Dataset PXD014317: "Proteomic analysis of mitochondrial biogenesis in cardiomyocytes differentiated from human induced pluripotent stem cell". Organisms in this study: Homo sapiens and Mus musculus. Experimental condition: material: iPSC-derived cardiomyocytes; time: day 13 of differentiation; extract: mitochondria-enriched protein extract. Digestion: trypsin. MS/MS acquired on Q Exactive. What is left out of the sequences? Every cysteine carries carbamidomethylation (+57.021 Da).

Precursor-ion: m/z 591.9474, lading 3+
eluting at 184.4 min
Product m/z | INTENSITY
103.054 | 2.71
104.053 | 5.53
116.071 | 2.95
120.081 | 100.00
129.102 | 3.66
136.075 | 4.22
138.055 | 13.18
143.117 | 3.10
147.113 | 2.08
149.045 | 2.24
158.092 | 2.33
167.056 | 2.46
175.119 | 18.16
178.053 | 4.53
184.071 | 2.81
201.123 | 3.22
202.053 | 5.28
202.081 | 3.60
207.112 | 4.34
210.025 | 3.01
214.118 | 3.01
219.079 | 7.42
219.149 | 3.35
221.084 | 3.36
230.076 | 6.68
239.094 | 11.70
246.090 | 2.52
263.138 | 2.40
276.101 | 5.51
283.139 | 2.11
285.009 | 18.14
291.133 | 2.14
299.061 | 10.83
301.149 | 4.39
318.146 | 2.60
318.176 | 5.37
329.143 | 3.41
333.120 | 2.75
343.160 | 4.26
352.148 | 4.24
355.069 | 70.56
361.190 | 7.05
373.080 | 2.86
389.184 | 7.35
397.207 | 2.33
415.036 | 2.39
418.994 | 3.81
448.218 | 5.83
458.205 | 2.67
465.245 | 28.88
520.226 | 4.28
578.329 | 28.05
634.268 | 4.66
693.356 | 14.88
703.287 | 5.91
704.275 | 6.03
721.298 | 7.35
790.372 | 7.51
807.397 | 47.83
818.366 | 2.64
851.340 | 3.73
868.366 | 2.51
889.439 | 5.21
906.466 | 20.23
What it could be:
- AM(+15.99)GIMNSFLNDIFER (prob. 99%)
Elemental formula: C77H120N20O24S2
Theoretical neutral mass: 1772.8226 Da
Mass error: -1.2 ppm
Share of listed intensity explained: 38%
Bond coverage: 8 of 14
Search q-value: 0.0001
Measured neutral mass: 1772.820 Da
Order taken from the database: A1-M2, L9-E14
Ions assigned: immonium M 104.053, immonium F 120.081, y1-NH3 158.092, y1 175.119, b2 219.079, b3 276.101, int(M(+15.99)GI) 318.146, int(MNS) 333.120, int(LND) 343.160, a4 361.190, b4 389.184, b5 520.226, b6 634.268, b7-H2O 703.287, b7-NH3 704.275, b7 721.298, b8-NH3 851.340, b8 868.366, y7-NH3 889.439, y7 906.466